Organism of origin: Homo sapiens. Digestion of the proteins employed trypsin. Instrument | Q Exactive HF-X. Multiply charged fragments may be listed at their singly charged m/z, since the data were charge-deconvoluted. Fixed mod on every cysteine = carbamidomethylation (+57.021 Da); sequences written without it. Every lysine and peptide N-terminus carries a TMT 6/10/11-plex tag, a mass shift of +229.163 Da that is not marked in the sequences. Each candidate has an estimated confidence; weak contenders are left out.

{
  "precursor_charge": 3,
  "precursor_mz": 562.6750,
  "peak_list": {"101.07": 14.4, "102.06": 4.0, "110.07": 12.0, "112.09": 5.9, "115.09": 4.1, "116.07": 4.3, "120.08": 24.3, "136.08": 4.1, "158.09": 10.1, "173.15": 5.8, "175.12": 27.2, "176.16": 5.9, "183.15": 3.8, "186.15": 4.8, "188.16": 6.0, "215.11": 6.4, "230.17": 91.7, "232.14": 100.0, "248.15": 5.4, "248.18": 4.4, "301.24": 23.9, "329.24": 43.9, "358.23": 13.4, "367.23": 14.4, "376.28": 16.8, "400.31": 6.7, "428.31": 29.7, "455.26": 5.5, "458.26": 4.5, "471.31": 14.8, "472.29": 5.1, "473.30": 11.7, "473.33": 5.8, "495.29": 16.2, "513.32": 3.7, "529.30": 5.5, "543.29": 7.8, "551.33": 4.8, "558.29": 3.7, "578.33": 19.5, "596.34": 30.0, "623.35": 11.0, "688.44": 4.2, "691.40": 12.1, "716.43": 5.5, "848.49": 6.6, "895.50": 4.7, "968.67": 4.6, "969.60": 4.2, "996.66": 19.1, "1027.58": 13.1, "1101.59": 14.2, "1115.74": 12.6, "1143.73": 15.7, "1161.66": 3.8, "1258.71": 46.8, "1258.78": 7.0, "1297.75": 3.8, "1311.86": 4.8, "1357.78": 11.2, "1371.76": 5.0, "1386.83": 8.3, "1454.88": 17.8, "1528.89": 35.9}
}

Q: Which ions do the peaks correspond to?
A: 175.12 [y1] | 232.14 [y2] | 543.29 [y5] | 1161.66 [y9] | 1258.71 [y10] | 1357.78 [y11] | 329.24 [b1] | 428.31 [b2] | 996.66 [b6] | 1143.73 [b7] | 1454.88 [b10] | 158.09 [y1-NH3] | 215.11 [y2-NH3] | 301.24 [a1] | 400.31 [a2] | 968.67 [a6] | 1115.74 [a7] | 716.43 [int(PGGKF)] | 112.09 [imm. R-NH3] | 120.08 [imm. F] | 230.17 [cleaved tag]

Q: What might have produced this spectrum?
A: VVPGGKFPVDGR, almost certain

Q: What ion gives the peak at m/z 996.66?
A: m/z 996.66 is due to b6, that is, the first 6 residues (VVPGGK), charge 1+.

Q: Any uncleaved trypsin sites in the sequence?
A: Missed cleavage count: 1; located after K6.

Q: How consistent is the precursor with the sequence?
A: The calculated m/z comes out at 562.6749, for an error of +0.1 ppm.

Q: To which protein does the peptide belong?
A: Copper-transporting ATPase 1 (ATP7A, Q04656), residues 850 to 861.